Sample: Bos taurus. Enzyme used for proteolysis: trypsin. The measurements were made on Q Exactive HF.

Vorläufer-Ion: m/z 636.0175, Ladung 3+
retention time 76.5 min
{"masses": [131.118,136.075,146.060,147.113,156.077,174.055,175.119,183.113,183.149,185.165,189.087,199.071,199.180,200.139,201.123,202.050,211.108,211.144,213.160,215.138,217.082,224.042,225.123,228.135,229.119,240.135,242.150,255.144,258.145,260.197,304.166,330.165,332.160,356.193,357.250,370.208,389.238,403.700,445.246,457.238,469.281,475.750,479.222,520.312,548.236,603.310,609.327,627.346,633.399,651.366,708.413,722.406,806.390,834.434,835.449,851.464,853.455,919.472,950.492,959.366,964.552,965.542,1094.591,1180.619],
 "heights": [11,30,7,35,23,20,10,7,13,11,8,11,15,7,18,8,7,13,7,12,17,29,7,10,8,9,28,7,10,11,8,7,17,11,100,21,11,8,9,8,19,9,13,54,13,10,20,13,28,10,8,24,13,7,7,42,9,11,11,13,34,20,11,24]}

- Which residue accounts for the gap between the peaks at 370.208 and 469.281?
  Here the gap is 99.073, a match for valine (V) with its residue mass of 99.068.

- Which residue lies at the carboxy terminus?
  K = lysine.

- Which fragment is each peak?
  - y1 +K, 147.113
- y2 +I, 260.197
- y3 +P, 357.250
- y4 +Y, 520.312
- y5 +I, 633.399
- y6 +W[Dioxidation], 851.464
- y7 +L, 964.552
- y9 +SE, 1180.619
- b2 +LQ, 242.150
- b3 +Q, 370.208
- b4 +V, 469.281
- b6 +GT, 627.346
- y6-NH3, 834.434
- b2-NH3, 225.123
- internal-TV-H2O, 183.113
- internal-PI-CO, 183.149
- internal-SE-CO, 189.087
- internal-SE-H2O, 199.071
- internal-QV-CO, 200.139
- internal-TV, 201.123
- internal-PI, 211.144
- internal-SE, 217.082
- internal-QV, 228.135
- internal-VGT-H2O, 240.135
- internal-VGT, 258.145
- internal-LW[Dioxidation]-CO, 304.166
- internal-SEL, 330.165
- internal-LW[Dioxidation], 332.160
- internal-QQV, 356.193
- internal-LW[Dioxidation]I, 445.246
- internal-SELW[Dioxidation], 548.236
- imm(Y), 136.075

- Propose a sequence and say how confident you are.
  LQQVGTVSELW[Dioxidation]IYPIK
Match probability: 90%

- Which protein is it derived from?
  Mitochondrial amidoxime reducing component 2 (MTARC2, Q1LZH1), residues 51 to 66 (shared; other genes: 1).